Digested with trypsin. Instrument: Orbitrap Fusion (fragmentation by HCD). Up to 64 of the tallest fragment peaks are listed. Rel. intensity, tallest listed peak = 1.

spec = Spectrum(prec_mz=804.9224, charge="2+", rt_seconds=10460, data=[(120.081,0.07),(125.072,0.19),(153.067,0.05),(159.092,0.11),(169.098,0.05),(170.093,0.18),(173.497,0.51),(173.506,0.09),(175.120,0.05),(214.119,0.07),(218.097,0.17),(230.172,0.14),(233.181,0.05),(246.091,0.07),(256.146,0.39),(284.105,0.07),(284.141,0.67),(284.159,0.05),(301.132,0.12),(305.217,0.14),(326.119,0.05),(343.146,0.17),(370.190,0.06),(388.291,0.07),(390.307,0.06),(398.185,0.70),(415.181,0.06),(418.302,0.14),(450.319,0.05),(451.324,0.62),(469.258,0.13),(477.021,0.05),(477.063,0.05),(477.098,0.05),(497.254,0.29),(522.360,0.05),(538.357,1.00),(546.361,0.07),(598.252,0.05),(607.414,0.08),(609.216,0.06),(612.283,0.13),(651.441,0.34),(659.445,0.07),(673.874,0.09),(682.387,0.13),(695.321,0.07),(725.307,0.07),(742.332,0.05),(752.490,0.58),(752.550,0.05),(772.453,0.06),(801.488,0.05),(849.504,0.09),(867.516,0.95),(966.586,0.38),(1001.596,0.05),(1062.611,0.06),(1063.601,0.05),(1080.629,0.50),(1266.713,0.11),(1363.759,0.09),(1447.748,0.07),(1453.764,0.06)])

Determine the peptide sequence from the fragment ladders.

Neutral precursor mass: 1607.830 Da, from m/z 804.9224 at charge 2+.

y fragments, read from the C-terminus, starting with one water and one proton (19.018):
y1 451.324: +432.306 = K(+304.21)
y2 538.357: +87.033 = S
y3 651.441: +113.084 = L/I
y4 752.490: +101.049 = T
y5 867.516: +115.026 = D
y6 966.586: +99.070 = V
y7 1080.629: +114.043 = N
y8 1266.713: +186.084 = W
y9 1363.759: +97.046 = P
Intact peptide (MH+) less the final y ion: 245.08 = a gap consistent with M + N

b ions: N-terminus first, starting mass one proton (1.007):
b2 246.091: +245.084 = a gap consistent with M + N
b3 343.146: +97.055 = P

Result: [245.084]PWNVDTLSK(+304.21), incomplete where a mass is shown. Mass does not tell L from I, so L stands for either.

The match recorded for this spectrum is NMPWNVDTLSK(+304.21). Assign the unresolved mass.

NM accounts for the 245.084 gap (calc. 245.083).
Calculated mass 1607.830 Da; observed 1607.830 Da.

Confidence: almost certain
Assigned peaks:
W immonium	159.092
int. NV	214.119
a2	218.097
b2	246.091
int. PW-CO	256.146
int. PW	284.141
int. WN	301.132
whole tag	305.217
b3-NH3	326.119
b3	343.146
int. PWN	398.185
int. MPW	415.181
y1	451.324
int. PWNV	497.254
y2	538.357
int. PWNVD	612.283
y3	651.441
y9-NH3 2+	673.874
y9 2+	682.387
b6-NH3	725.307
y4	752.490
y5-H2O	849.504
y5	867.516
y6	966.586
y7-H2O	1062.611
y7-NH3	1063.601
y7	1080.629
y8	1266.713
y9	1363.759